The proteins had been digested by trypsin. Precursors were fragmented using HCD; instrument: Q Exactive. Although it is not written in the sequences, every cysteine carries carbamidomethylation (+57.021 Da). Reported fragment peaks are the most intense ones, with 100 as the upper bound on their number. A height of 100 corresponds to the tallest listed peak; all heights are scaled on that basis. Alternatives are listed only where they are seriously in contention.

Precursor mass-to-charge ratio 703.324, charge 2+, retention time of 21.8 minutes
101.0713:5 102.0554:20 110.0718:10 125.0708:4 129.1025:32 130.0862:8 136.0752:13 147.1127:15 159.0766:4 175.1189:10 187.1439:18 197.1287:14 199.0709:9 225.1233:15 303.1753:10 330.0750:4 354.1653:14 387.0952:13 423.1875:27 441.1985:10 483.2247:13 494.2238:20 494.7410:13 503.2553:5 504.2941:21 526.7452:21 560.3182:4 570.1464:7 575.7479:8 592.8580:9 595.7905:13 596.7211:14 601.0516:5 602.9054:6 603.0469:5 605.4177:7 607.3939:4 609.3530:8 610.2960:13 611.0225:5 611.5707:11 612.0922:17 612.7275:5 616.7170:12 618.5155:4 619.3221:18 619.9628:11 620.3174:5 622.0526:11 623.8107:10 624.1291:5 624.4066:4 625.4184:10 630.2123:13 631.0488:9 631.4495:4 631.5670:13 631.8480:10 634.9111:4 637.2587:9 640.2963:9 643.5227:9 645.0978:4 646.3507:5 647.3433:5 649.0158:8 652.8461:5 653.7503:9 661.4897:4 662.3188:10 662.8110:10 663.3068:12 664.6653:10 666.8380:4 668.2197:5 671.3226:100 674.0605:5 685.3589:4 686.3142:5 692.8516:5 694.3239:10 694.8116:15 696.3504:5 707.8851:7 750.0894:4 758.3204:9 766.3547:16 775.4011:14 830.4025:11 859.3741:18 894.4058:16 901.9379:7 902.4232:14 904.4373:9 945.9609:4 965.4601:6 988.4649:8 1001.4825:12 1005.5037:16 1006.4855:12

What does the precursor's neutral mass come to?
From (m/z − 1.00728) × 2 we get 1404.633 Da.

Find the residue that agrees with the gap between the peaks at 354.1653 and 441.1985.
The residue mass of serine (S) is 87.0320, which matches the gap of 87.0332.

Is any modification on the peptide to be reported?
Yes. What should be reported: cyclisation to pyroglutamate on the N-terminus and oxidation on M7.

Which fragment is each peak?
ion	m/z
imm. Q	101.0713
imm. E	102.0554
y1-H2O	129.1025
y1-NH3	130.0862
y1	147.1127
a2	197.1287
b2	225.1233
b3	354.1653
b4-H2O	423.1875
b4	441.1985
y8++	483.2247
b5-H2O	494.2238
y4	504.2941
y9++	526.7452
y5	619.3221
b6	640.2963
precursor-CH4SO++	671.3226
precursor-H2O++	694.3239
precursor-NH3++	694.8116
y6	766.3547
y7	894.4058
y8	965.4601

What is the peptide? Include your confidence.
[Gln->pyro-Glu]-QLESAQM[Oxidation]DSNRK
P(correct): 0.99

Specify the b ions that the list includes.
b2, b3, b4 and b6.

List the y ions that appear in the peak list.
y1, y4, y5, y6, y7, y8 and y9.